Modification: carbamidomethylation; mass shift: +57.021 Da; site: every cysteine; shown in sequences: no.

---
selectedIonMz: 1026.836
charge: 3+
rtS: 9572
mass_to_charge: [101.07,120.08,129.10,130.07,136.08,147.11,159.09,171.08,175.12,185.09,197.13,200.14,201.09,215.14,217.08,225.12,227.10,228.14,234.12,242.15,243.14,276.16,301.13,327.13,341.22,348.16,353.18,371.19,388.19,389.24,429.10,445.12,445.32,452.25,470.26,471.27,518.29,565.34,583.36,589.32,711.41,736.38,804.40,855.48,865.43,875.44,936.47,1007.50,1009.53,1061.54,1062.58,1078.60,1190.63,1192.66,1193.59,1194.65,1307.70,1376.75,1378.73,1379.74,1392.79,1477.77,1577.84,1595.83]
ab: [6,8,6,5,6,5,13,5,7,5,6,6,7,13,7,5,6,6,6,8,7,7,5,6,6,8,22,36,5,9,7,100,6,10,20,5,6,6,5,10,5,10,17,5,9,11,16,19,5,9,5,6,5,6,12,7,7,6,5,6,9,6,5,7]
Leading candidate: ELQVLQGSLETSAQSEANWAAEFAELEK
Confidence in the match: near certain
Modifications: none; Protein's organism: Homo sapiens; Measured neutral mass: 3077.486 Da; Order not shown by the fragments: E1-L2, G7-N18
Ions assigned: 147.11 -> y1, 276.16 -> y2, 389.24 -> y3, 518.29 -> y4, 589.32 -> y5, 736.38 -> y6, 865.43 -> y7, 936.47 -> y8, 1007.50 -> y9, 1193.59 -> y10, 243.14 -> b2, 371.19 -> b3, 470.26 -> b4, 583.36 -> b5, 711.41 -> b6, 129.10 -> y1-H2O, 130.07 -> y2-NH3 2+, 225.12 -> b2-H2O, 353.18 -> b3-H2O, 452.25 -> b4-H2O, 565.34 -> b5-H2O, 215.14 -> a2, 200.14 -> int. QV-CO, 201.09 -> int. EA, 217.08 -> int. SE, 228.14 -> int. QV, 242.15 -> int. LQ, 301.13 -> int. NW, 341.22 -> int. LQV, 348.16 -> int. AEF, 101.07 -> Imm-Q, 120.08 -> Imm-F, 159.09 -> Imm-W

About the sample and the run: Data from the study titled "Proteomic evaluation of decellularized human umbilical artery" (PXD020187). Species of origin: Homo sapiens. Recorded for this sample: material: umbilical artery; treatment: native (not decellularized). Digest: trypsin. Tandem mass spectra were obtained on LTQ by means of HCD fragmentation.